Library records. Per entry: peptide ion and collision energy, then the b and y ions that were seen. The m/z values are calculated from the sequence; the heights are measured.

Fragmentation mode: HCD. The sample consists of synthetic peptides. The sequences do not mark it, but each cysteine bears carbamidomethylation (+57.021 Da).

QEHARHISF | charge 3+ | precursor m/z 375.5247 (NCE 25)
x:166.086 h:100 assignment:y1
x:253.118 h:44 assignment:y2
x:365.703 h:2 assignment:y6++
x:380.186 h:17 assignment:b6++
x:434.233 h:13 assignment:y7++
x:436.728 h:10 assignment:b7++
x:480.244 h:20 assignment:b8++
x:498.754 h:6 assignment:y8++
x:622.306 h:4 assignment:b5
x:659.362 h:3 assignment:y5
x:730.399 h:4 assignment:y6
x:759.365 h:12 assignment:b6

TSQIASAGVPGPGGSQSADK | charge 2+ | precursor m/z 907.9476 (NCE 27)
x:317.146 h:6 assignment:b3
x:420.209 h:1 assignment:y4
x:430.230 h:6 assignment:b4
x:501.267 h:4 assignment:b5
x:588.299 h:3 assignment:b6
x:635.299 h:1 assignment:y6
x:659.336 h:3 assignment:b7
x:692.321 h:1 assignment:y7
x:716.357 h:6 assignment:b8
x:815.426 h:11 assignment:b9
x:846.395 h:5 assignment:y9
x:903.417 h:4 assignment:y10
x:1000.469 h:100 assignment:y11
x:1099.538 h:4 assignment:y12
x:1156.559 h:15 assignment:y13
x:1227.596 h:7 assignment:y14
x:1314.628 h:11 assignment:y15
x:1385.666 h:8 assignment:y16
x:1498.750 h:1 assignment:y17

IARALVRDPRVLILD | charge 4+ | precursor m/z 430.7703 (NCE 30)
x:134.045 h:28 assignment:y1
x:247.129 h:6 assignment:y2
x:341.230 h:1 assignment:b3
x:383.572 h:7 assignment:b10+++
x:390.764 h:3 assignment:b7++
x:416.595 h:12 assignment:b11+++
x:448.277 h:97 assignment:b8++
x:454.289 h:90 assignment:b12+++
x:491.984 h:100 assignment:b13+++
x:512.651 h:2 assignment:y13+++
x:529.679 h:34 assignment:b14+++
x:536.330 h:48 assignment:y14+++
x:624.388 h:2 assignment:b11++
x:680.930 h:10 assignment:b12++
x:737.472 h:7 assignment:b13++
x:825.519 h:5 assignment:y7
x:895.547 h:2 assignment:b8

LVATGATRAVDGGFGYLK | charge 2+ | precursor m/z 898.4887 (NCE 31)
x:147.113 h:48 assignment:y1
x:213.160 h:36 assignment:b2
x:260.197 h:55 assignment:y2
x:284.197 h:16 assignment:b3
x:385.245 h:3 assignment:b4
x:423.260 h:14 assignment:y3
x:480.282 h:23 assignment:y4
x:585.317 h:9 assignment:b13++
x:627.350 h:7 assignment:y5
x:658.852 h:4 assignment:b14++
x:677.859 h:2 assignment:y13++
x:684.372 h:3 assignment:y6
x:687.362 h:14 assignment:b15++
x:706.370 h:3 assignment:y14++
x:741.393 h:78 assignment:y7
x:756.894 h:20 assignment:y15++
x:768.894 h:7 assignment:b16++
x:770.452 h:13 assignment:b8
x:792.412 h:32 assignment:y16++
x:825.436 h:2 assignment:b17++
x:841.489 h:3 assignment:b9
x:841.947 h:21 assignment:y17++
x:856.420 h:17 assignment:y8
x:940.557 h:15 assignment:b10
x:955.488 h:3 assignment:y9
x:1026.526 h:9 assignment:y10
x:1055.584 h:100 assignment:b11
x:1112.606 h:3 assignment:b12
x:1169.627 h:13 assignment:b13
x:1316.696 h:16 assignment:b14
x:1373.717 h:42 assignment:b15
x:1411.733 h:8 assignment:y14
x:1512.781 h:4 assignment:y15
x:1536.781 h:35 assignment:b16
x:1583.818 h:10 assignment:y16
x:1649.865 h:12 assignment:b17